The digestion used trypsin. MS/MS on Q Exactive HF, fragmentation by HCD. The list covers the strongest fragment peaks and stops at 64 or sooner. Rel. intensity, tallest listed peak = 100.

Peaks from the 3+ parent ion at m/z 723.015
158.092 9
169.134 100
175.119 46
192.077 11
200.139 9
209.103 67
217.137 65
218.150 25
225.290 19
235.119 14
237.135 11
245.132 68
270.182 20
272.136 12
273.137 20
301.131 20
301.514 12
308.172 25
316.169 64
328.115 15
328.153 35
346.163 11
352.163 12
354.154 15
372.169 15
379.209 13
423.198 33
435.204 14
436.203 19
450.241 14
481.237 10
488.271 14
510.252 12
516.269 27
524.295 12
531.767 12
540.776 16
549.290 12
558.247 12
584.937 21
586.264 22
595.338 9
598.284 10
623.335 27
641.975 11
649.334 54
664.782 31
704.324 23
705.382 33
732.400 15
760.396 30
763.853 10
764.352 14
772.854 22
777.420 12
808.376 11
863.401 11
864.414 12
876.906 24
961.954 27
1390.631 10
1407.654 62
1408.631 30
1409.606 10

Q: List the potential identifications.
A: LMAVHAHPDDESSKGAATMAK (confidence 0.99)

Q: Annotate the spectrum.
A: y2 = 218.150, y4 = 450.241, y7 = 649.334, y8 = 777.420, y11 2+ = 540.776, y12 2+ = 598.284, y14 = 1407.654, y14 2+ = 704.324, y15 2+ = 772.854, y16 2+ = 808.376, y17 2+ = 876.906, y19 2+ = 961.954, b2 = 245.132, b3 = 316.169, b6 = 623.335, b7 = 760.396, y2-H2O = 200.139, y11-H2O 2+ = 531.767, y15-H2O 2+ = 763.853, y15-NH3 2+ = 764.352, a2 = 217.137, a6 = 595.338, a7 = 732.400, int. HA = 209.103, int. HP = 235.119, int. VH = 237.135, int. AVH = 308.172, int. PDD = 328.115, int. HAH = 346.163, int. AVHA = 379.209

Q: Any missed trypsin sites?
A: 1 skipped, after K14.

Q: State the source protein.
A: Mycothiol S-conjugate amidase (mca, A0ABY6IAR1), residues 7 to 27.